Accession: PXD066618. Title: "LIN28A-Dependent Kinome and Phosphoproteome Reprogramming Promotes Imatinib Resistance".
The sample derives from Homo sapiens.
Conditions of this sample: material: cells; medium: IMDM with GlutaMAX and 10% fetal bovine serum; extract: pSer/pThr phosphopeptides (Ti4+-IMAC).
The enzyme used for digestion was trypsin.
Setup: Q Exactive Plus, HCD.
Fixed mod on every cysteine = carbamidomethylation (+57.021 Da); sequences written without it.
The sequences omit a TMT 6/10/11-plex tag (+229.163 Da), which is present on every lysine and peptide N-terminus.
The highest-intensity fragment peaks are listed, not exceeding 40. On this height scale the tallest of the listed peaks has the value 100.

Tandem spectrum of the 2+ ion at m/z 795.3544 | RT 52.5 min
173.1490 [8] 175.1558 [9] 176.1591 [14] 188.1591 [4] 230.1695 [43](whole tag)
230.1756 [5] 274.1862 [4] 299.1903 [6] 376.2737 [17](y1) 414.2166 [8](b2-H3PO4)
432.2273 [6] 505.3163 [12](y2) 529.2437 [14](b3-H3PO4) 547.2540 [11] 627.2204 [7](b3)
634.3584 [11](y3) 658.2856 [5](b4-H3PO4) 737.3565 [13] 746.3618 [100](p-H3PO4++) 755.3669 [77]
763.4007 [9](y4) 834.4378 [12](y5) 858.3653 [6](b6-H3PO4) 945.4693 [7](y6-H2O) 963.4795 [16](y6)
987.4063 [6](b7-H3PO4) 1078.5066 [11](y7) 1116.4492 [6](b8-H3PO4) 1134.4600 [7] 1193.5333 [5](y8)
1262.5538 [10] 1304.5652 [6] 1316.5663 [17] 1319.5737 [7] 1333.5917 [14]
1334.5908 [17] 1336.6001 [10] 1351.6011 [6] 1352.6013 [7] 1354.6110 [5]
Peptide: S(+79.97)DDEAEEEK (prob. 99%)
Modifications: phosphorylation on S1; Calculated mass: 1588.6911 Da; Error: +2.0 ppm; Bonds covered: 8 of 8; Observed mass: 1588.694 Da; Peptide ends: one end was not made by the enzyme